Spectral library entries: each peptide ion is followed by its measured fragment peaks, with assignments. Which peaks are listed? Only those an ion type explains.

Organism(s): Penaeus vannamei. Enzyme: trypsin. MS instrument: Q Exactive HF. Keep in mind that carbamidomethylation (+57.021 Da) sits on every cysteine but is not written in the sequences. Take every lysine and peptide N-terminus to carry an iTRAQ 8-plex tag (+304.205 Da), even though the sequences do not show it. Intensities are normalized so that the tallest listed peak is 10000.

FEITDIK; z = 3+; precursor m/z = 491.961
102.055;933[imm. E]  305.208;2603[tag ion]
424.283;593[a1]  451.315;10000[y1]
553.325;1235[a2]  564.399;2206[y2]
581.320;8892[b2]  679.428;1478[y3]
694.405;1901[b3]  780.470;715[y4]
910.477;2245[b5]
Probability: 99%

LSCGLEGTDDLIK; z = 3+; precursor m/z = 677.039
102.055;565[imm. E]  131.081;360[internal-GT-CO]
141.066;264[internal-GT-H2O]  159.077;662[internal-GT]
201.123;275[internal-DL-CO]  229.118;257[internal-DL]
332.109;517[internal-TDD]  389.130;644[internal-GTDD]
390.298;326[a1]  418.292;3101[b1]
451.313;10000[y1]  487.314;338[b2-H2O]
505.324;769[b2]  564.398;5342[y2]
665.352;523[b3]  722.376;2864[b4]
792.512;748[y4]  807.466;736[a5]
835.461;2556[b5]  907.541;558[y5]
964.501;2634[b6]  1021.525;565[b7]
1334.600;253[b10-H2O]  1352.627;1991[b10]
1465.730;274[b11]
Probability: 99%

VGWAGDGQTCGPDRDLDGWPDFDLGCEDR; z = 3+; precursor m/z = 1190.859
159.091;1267[imm. W]  175.119;6394[y1]
213.087;741[internal-PD]  290.146;2046[y2]
376.284;1367[a1]  404.278;10000[b1]
461.300;2957[b2]  500.243;749[internal-DRDL]
619.386;1449[a3]  636.243;955[y5]
647.379;1700[b3]  718.419;1530[b4]
749.325;8171[y6]  890.464;3077[b6]
938.931;909[b15++]  983.424;1253[y16++]
1011.420;4860[y8]  1052.988;3489[b17++]
1174.541;676[b19++]  1223.498;2139[y10]
1280.567;648[b21++]  1341.054;2323[y23++]
1466.602;5391[y12]  1584.149;1037[y28++]
1584.645;2529[y28++ 13C]
Probability: 99%

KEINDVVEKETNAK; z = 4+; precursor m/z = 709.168
305.208;6078[tag ion]  369.254;3722[b1++]
433.775;6115[b2++]  451.314;10000[y1]
490.328;2090[b3++]  522.348;1839[y2]
547.340;1961[b4++]  604.852;9569[b5++]
636.393;1752[y3]  649.887;1638[y6++]
654.390;4267[b6++]  703.926;1945[b7++]
704.914;3354[precursor-NH3++++]  705.164;2680[precursor-NH3++++ 13C]
737.444;1629[y4]  763.946;1525[y8++]
768.450;2072[b8++]  813.484;1744[y9++]
866.500;1705[y5]  984.536;2889[y12++]
Probability: 99%